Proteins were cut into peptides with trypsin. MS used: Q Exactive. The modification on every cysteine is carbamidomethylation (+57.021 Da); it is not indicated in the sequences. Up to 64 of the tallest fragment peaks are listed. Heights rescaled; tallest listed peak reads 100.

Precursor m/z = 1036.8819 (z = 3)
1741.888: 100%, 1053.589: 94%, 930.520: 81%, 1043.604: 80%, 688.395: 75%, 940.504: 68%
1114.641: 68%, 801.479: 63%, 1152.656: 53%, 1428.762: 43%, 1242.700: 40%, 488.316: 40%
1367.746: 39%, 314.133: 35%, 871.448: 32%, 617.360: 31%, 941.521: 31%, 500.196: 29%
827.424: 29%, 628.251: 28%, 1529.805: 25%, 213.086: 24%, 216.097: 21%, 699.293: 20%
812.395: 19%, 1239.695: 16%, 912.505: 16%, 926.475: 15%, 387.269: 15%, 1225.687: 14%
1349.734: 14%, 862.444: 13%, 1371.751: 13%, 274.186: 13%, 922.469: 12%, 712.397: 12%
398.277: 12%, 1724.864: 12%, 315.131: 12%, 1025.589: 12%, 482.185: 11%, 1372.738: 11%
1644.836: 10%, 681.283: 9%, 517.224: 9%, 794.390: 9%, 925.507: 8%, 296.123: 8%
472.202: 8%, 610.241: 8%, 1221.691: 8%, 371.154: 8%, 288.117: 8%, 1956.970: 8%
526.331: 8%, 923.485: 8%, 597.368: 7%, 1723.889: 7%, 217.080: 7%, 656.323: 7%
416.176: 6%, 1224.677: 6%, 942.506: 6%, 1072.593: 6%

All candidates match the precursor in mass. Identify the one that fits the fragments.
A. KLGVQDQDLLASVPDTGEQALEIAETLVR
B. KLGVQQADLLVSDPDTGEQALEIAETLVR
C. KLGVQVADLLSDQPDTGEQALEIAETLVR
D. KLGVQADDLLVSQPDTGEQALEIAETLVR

It is D, KLGVQADDLLVSQPDTGEQALEIAETLVR. Looking at matched b and y ions, we get 19 for A, 19 for B, 20 for C and 27 for D.

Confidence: 99%
Ions assigned: 213.086 internal PD, 216.097 internal SQ, 217.080 internal DT, 274.186 y2, 288.117 internal TGE, 296.123 internal PDT-H2O, 314.133 internal PDT, 315.131 internal QAD, 371.154 internal PDTG, 387.269 y3, 398.277 b4, 416.176 internal TGEQ, 488.316 y4, 500.196 internal PDTGE, 526.331 b5, 597.368 b6, 617.360 y5, 628.251 internal PDTGEQ, 688.395 y6, 712.397 b7, 801.479 y7, 827.424 b8, 862.444 y16-H2O^2, 871.448 y16^2, 912.505 y8-H2O, 923.485 b9-NH3, 926.475 y17-H2O^2, 930.520 y8, 940.504 b9, 1025.589 y9-H2O, 1043.604 y9, 1053.589 b10, 1114.641 y10, 1152.656 b11, 1224.677 y11-H2O, 1239.695 b12, 1242.700 y11, 1349.734 b13-H2O, 1367.746 b13, 1371.751 y12, 1428.762 y13, 1529.805 y14, 1644.836 y15, 1723.889 y16-H2O, 1724.864 y16-NH3, 1741.888 y16, 1956.970 y18